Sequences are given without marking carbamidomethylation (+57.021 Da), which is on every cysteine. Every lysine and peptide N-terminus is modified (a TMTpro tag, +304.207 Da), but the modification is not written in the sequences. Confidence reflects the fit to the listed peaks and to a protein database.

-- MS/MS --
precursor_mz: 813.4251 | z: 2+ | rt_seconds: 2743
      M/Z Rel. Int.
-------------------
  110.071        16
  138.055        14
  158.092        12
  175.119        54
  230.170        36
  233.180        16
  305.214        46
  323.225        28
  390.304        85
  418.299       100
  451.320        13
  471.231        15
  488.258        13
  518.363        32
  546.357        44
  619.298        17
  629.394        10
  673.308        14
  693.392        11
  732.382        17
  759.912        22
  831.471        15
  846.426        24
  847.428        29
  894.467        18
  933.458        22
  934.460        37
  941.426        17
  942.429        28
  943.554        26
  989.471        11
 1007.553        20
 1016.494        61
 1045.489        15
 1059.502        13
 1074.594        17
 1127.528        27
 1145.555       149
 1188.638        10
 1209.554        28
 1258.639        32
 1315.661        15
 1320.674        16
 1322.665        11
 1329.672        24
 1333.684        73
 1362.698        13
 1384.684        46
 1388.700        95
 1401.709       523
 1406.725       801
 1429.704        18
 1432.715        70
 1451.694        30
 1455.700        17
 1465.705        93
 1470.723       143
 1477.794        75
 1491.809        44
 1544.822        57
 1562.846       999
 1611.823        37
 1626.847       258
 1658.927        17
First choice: IQM[Oxidation]SNLMNQAR
Confidence: 0.90
Elemental formula: C60[13C]7H117N19[15N]2O21S2 | Bond coverage: 8 of 10 | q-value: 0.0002 | Organism: Rattus norvegicus
Ion assignments:
| m/z | ion |
|---|---|
| 418.299 | b(1) |
| 390.304 | a(1) |
| 1016.494 | y(9)-CH4SO |
| 175.119 | y(1) |
| 305.214 | cleaved tag |
| 546.357 | b(2) |
| 518.363 | a(2) |
| 943.554 | b(6)-CH4SO |
| 846.426 | y(7) |
| 933.458 | y(8) |
| 1007.553 | b(6) |
| 894.467 | b(5) |
| 732.382 | y(6) |
| 1074.594 | b(7)-CH4SO |
| 619.298 | y(5) |
| 471.231 | y(4)-NH3 |
| 488.258 | y(4) |
| 158.092 | y(1)-NH3 |
| 693.392 | b(3) |
| 629.394 | b(3)-CH4SO |
| 1188.638 | b(8)-CH4SO |

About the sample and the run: The sample was obtained from Rattus norvegicus. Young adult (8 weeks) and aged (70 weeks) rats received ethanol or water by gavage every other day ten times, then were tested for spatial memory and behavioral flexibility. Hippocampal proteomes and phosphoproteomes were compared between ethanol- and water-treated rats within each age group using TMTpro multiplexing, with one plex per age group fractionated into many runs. The sample: material: hippocampus; time: young adult (8 weeks old at start); tmt mix: ethanol gavage and water gavage rats; fraction: 13. Digestion: trypsin. Instrument used: Q Exactive HF.